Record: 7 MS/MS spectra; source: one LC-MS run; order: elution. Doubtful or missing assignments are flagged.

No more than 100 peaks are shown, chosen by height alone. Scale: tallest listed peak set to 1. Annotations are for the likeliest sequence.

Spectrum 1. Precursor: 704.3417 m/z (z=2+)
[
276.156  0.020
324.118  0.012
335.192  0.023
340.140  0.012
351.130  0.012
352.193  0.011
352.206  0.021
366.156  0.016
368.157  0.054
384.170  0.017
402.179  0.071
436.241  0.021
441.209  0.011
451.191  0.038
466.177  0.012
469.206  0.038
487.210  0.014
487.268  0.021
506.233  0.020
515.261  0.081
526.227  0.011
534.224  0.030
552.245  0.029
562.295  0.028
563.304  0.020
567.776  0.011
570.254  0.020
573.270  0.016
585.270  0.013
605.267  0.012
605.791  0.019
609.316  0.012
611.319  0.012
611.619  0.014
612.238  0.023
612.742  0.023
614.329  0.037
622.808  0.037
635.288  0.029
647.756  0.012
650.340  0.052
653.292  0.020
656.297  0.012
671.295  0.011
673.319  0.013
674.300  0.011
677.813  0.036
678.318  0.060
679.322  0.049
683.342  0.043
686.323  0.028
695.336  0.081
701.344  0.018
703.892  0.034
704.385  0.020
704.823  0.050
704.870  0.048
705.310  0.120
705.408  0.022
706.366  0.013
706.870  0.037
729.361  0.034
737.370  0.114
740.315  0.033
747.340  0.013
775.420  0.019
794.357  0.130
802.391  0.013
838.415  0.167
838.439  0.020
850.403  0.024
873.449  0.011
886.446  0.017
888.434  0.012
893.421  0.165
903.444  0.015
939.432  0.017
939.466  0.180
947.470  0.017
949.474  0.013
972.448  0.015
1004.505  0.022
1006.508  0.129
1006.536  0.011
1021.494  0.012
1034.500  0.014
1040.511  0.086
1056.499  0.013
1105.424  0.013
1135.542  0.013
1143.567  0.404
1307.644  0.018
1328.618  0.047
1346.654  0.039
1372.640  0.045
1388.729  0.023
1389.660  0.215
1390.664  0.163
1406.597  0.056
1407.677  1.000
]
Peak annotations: 276.156 is y2 +EK | 650.340 is y6 | 737.370 is y7 +S | 838.415 is y8 +T | 939.466 is y9 +T | 1040.511 is y10 +T | 368.157 is b3 +[Gln->pyro-Glu]-QQQ | 469.206 is b4 +T | 570.254 is b5 +T | 671.295 is b6 +T | 351.130 is b3-NH3 | 451.191 is b4-H2O | 552.245 is b5-H2O | 653.292 is b6-H2O | 441.209 is a4 | 695.336 is parent-H2O++
ID: [Gln->pyro-Glu]-QQQTTTSSSTVEK (prob. 90%)
Precursor error: +11.6 ppm
Explained intensity: 18%

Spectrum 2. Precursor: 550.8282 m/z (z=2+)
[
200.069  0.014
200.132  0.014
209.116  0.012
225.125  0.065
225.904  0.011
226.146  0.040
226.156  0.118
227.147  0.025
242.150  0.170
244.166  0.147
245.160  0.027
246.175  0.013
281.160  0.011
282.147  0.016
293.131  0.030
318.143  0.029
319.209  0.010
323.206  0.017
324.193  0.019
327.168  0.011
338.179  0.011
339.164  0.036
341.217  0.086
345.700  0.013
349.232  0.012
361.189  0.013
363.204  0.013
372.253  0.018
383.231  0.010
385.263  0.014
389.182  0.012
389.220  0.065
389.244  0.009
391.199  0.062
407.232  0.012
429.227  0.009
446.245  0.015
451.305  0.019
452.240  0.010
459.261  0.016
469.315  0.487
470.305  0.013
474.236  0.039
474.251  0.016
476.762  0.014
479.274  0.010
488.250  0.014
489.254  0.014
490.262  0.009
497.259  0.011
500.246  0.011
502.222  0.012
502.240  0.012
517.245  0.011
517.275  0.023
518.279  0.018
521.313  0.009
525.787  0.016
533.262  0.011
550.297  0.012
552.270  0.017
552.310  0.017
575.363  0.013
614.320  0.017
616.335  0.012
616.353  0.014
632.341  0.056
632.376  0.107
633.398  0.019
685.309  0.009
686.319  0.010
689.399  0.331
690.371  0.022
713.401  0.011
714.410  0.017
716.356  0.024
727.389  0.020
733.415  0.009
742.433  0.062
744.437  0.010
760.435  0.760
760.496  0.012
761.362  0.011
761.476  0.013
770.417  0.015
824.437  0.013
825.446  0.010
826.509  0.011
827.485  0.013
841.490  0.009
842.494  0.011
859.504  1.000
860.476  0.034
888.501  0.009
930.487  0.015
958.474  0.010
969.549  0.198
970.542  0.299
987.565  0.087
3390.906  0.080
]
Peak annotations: 244.166 is y2 +PK | 469.315 is y4 +PK | 632.376 is y5 +Y | 689.399 is y6 +G | 760.435 is y7 +A | 859.504 is y8 +V | 987.565 is y9 +Q | 242.150 is b2 +LQ | 341.217 is b3 +V | 632.341 is b6 +AGY | 226.156 is y2-H2O | 451.305 is y4-H2O | 970.542 is y9-NH3 | 225.125 is b2-NH3 | 323.206 is b3-H2O | 324.193 is b3-NH3 | 318.143 is GYP internal | 389.182 is AGYP internal | 389.220 is YPK internal | 391.199 is VAGY internal
ID: LQVAGYPKPK (prob. 99%)
Precursor error: +2.6 ppm
Explained intensity: 73%

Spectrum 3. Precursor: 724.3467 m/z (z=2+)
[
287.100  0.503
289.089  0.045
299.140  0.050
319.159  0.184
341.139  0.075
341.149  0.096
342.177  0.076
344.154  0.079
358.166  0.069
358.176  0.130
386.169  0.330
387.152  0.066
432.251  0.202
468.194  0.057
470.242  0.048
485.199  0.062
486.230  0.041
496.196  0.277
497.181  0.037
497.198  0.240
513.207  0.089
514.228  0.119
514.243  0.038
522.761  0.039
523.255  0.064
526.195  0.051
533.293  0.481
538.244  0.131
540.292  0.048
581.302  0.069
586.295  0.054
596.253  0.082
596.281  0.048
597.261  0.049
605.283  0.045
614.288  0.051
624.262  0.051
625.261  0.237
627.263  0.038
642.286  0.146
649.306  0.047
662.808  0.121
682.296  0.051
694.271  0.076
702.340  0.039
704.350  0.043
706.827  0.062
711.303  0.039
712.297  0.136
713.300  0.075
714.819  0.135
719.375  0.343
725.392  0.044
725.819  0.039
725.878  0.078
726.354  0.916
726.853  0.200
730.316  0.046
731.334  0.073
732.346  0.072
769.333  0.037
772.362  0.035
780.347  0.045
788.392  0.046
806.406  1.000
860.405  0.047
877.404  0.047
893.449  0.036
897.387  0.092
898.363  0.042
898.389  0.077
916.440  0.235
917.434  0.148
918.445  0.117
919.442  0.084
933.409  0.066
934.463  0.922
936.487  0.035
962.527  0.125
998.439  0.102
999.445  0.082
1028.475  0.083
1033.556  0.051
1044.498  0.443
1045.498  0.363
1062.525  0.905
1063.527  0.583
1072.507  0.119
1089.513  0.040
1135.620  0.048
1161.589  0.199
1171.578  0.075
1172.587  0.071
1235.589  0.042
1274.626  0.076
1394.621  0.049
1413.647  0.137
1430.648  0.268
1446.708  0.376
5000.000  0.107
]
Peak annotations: 319.159 is y3 +DGK | 432.251 is y4 +I | 533.293 is y5 +T | 719.375 is y6 +W | 806.406 is y7 +S | 934.463 is y8 +Q | 1062.525 is y9 +Q | 1161.589 is y10 +V | 581.302 is y10++ | 287.100 is b3 +DGN | 386.169 is b4 +V | 514.228 is b5 +Q | 642.286 is b6 +Q | 702.340 is y6-NH3 | 788.392 is y7-H2O | 522.761 is y9-H2O++ | 523.255 is y9-NH3++ | 625.261 is b6-NH3 | 711.303 is b7-H2O | 712.297 is b7-NH3 | 897.387 is b8-H2O | 898.363 is b8-NH3 | 998.439 is b9-H2O | 358.176 is a4 | 486.230 is a5 | 614.288 is a6 | 342.177 is NVQ internal | 713.300 is b7-NH3 13C | 898.389 is b8-H2O 13C | 999.445 is b9-H2O 13C | 1063.527 is y9 13C
ID: DGNVQQSWTIDGK (prob. 99%)
Precursor error: +3.4 ppm
Explained intensity: 50%

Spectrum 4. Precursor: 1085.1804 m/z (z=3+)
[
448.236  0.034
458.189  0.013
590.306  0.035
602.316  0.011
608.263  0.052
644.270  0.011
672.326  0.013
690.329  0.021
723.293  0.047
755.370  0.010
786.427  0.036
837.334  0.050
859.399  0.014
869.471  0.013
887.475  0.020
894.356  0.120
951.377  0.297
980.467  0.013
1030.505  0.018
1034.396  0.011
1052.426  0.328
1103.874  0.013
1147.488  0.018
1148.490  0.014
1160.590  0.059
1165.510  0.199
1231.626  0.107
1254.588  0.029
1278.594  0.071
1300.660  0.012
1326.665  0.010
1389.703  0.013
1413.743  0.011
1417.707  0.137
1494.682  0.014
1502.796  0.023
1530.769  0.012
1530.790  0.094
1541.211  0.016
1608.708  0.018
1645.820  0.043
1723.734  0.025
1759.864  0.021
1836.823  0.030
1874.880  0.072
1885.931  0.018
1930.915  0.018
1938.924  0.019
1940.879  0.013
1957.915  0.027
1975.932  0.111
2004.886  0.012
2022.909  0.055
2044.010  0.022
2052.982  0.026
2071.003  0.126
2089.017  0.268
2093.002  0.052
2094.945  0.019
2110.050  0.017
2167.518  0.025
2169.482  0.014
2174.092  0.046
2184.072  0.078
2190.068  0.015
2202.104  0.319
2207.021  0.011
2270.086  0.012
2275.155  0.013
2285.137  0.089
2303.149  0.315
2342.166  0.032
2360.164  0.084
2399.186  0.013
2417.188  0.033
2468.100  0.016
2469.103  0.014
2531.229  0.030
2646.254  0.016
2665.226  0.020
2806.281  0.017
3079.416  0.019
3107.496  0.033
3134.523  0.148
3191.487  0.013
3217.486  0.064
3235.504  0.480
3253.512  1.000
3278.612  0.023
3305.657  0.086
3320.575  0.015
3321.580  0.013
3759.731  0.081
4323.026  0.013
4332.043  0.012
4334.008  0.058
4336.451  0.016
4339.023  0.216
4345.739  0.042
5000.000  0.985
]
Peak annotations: 448.236 is y3 +C[Carbamidomethyl]LR | 608.263 is y4 +C[Carbamidomethyl] | 723.293 is y5 +D | 837.334 is y6 +N | 894.356 is y7 +G | 951.377 is y8 +G | 1052.426 is y9 +T | 1165.510 is y10 +L | 1278.594 is y11 +L | 690.329 is y12++ +T | 1494.682 is y13 +D | 1608.708 is y14 +N | 1723.734 is y15 +D | 1836.823 is y16 +L | 2022.909 is y17 +W | 2207.021 is y19 +LA | 2468.100 is y21 +TC[Carbamidomethyl] | 590.306 is b6 | 786.427 is b8 +PV | 887.475 is b9 +T | 1160.590 is b11 +C[Carbamidomethyl]L | 1231.626 is b12 +A | 1417.707 is b13 +W | 1530.790 is b14 +L | 1645.820 is b15 +D | 1759.864 is b16 +N | 1874.880 is b17 +D | 1975.932 is b18 +T | 2089.017 is b19 +L | 2202.104 is b20 +L | 2303.149 is b21 +T | 2360.164 is b22 +G | 2417.188 is b23 +G | 2531.229 is b24 +N | 2646.254 is b25 +D | 2806.281 is b26 +C[Carbamidomethyl] | 3079.416 is b28 +C[Carbamidomethyl]L | 2004.886 is y17-H2O | 869.471 is b9-H2O | 1957.915 is b18-H2O | 2071.003 is b19-H2O | 2285.137 is b21-H2O | 2342.166 is b22-H2O | 2399.186 is b23-H2O | 1389.703 is a13 | 1502.796 is a14 | 2275.155 is a21 | 3253.512 is parent | 458.189 is LDND internal | 2469.103 is y21 13C
ID: GAHPLNPVTC[Carbamidomethyl]LAWLDNDTLLTGGNDC[Carbamidomethyl]C[Carbamidomethyl]LR (prob. 99%)
Precursor error: +2.4 ppm
Explained intensity: 61%

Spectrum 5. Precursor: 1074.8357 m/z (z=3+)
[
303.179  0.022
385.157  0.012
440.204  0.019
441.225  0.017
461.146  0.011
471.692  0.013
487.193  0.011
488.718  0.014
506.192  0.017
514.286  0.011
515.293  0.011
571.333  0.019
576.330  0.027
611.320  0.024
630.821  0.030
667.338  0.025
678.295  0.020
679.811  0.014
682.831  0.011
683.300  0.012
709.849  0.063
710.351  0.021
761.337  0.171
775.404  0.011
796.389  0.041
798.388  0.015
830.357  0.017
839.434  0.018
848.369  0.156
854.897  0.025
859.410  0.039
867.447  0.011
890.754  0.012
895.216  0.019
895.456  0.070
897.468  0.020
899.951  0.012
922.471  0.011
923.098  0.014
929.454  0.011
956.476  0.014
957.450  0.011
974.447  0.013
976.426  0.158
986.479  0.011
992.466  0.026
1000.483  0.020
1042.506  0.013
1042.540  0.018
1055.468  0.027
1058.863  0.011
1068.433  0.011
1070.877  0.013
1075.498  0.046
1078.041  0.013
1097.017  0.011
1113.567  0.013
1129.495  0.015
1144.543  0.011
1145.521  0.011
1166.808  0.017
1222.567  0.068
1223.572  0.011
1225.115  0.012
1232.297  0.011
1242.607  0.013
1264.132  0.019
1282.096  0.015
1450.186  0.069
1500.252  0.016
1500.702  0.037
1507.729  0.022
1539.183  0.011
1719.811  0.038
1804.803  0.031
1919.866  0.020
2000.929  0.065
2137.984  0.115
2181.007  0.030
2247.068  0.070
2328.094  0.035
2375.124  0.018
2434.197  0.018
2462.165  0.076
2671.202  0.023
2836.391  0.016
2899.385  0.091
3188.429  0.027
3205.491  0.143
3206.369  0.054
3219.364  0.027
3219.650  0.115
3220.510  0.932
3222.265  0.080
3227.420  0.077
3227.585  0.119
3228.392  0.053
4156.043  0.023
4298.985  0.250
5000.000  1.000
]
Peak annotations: 303.179 is y2 +QR | 761.337 is y6 | 848.369 is y7 +S | 976.426 is y8 +Q | 488.718 is y8++ | 1222.567 is y10 +FV | 709.849 is y12++ +PV | 1055.468 is y18++ | 667.338 is b6 | 796.389 is b7 +E | 895.456 is b8 +V | 1042.540 is b9 +F | 1113.567 is b10 +A | 1242.607 is b11 +E | 1804.803 is b16 | 2000.929 is b18 +PV | 2247.068 is b20 +FV | 2375.124 is b21 +Q | 2462.165 is b22 +S | 830.357 is y7-H2O | 710.351 is y12++ 13C | 1223.572 is y10 13C
ID: LYYIGGEVFAEC[Carbamidomethyl]LSDSPVFVQSPSC[Carbamidomethyl]NQR (prob. 90%)
Precursor error: +1.7 ppm
Explained intensity: 21%

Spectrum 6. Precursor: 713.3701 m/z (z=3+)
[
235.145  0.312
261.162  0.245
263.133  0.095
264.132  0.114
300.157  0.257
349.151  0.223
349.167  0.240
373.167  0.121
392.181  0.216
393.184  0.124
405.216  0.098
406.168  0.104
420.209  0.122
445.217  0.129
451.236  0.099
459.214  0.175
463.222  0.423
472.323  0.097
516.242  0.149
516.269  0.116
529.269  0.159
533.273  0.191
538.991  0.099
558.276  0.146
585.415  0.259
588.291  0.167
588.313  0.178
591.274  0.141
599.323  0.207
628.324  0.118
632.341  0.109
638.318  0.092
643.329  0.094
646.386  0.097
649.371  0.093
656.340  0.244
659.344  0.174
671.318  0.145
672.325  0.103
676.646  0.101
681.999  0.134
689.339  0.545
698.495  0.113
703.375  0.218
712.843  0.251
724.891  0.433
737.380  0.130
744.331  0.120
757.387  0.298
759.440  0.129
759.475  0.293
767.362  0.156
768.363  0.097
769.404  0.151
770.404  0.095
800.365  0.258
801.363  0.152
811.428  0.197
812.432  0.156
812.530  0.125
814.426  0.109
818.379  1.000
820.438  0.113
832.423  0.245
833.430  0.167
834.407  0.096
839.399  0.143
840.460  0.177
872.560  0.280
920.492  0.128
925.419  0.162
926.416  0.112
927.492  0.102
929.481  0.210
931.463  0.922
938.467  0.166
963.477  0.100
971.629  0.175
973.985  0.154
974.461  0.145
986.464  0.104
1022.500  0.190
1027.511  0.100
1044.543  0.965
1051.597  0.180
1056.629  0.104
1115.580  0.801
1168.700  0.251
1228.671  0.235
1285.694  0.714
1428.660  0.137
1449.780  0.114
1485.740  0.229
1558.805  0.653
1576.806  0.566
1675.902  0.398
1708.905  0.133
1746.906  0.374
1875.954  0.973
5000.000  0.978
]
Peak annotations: 451.236 is y3 +FER | 588.291 is y4 +H | 689.339 is y5 +T | 818.379 is y6 +E | 931.463 is y7 +L | 1044.543 is y8 +I | 1115.580 is y9 +A | 1228.671 is y10 +L | 1285.694 is y11 +G | 724.891 is y12++ +Y | 1576.806 is y13 +Q | 1675.902 is y14 +V | 1746.906 is y15 +A | 1875.954 is y16 +E | 938.467 is y16++ | 392.181 is b3 +YVE | 463.222 is b4 +A | 1449.780 is b13 | 671.318 is y5-H2O | 800.365 is y6-H2O | 1027.511 is y8-NH3 | 1558.805 is y13-H2O | 929.481 is y16-H2O++ | 445.217 is b4-H2O | 973.985 is b17-NH3++ | 235.145 is a2 | 300.157 is VEA internal | 349.151 is QYG internal | 405.216 is YGLA internal | 393.184 is b3 13C | 672.325 is y5-H2O 13C | 801.363 is y6-H2O 13C
ID: YVEAVQYGLAILETHFER (prob. 99%)
Precursor error: +1.9 ppm
Explained intensity: 52%

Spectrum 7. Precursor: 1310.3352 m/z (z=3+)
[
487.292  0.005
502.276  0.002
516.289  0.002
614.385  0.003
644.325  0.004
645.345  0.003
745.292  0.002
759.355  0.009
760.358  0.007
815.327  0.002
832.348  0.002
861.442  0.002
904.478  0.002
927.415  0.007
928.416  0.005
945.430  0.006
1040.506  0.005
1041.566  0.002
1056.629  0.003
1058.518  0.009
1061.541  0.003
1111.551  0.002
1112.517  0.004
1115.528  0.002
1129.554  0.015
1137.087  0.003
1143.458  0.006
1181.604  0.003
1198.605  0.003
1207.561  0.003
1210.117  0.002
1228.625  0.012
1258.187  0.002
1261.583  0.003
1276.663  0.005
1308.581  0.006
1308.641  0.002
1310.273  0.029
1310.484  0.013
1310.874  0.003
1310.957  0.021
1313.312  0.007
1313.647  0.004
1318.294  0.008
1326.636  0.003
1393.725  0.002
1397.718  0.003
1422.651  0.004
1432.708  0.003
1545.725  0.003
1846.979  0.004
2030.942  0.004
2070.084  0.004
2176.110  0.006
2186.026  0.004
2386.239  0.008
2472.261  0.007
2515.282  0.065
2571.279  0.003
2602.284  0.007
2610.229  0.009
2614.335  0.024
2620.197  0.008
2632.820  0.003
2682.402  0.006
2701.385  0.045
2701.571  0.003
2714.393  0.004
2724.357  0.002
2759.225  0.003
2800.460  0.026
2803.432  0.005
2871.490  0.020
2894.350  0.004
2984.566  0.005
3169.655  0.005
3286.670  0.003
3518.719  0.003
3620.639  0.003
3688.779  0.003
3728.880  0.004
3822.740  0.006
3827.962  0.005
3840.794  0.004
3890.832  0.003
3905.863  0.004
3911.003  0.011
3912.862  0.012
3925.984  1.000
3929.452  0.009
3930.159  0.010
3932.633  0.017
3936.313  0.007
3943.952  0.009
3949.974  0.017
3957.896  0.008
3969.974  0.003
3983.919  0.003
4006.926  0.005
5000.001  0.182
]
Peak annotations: 614.385 is y5 | 1056.629 is y9 | 1846.979 is y16 | 2515.282 is y21 | 2614.335 is y22 +V | 2701.385 is y23 +S | 2800.460 is y24 +V | 2871.490 is y25 +A | 2984.566 is y26 +L | 3728.880 is y32 | 644.325 is b6 | 759.355 is b7 +D | 945.430 is b8 +W | 1058.518 is b9 +L | 1129.554 is b10 +A | 1228.625 is b11 +V | 927.415 is b8-H2O | 1040.506 is b9-H2O | 1111.551 is b10-H2O | 760.358 is b7 13C | 928.416 is b8-H2O 13C
ID: LSSLNEDWLAVSVPFNFYTTSEMLQSILEKPLEK (prob. 60%); or anything else (prob. 40%)

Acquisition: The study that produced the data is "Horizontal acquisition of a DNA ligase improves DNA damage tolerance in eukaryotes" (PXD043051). The biological source of the sample is Adineta vaga. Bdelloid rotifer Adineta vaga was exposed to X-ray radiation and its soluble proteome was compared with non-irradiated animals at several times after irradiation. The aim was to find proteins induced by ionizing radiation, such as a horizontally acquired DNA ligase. Conditions of this sample: material: whole animal soluble protein extract. Enzyme used for proteolysis: trypsin. The instrument in this experiment was timsTOF Pro.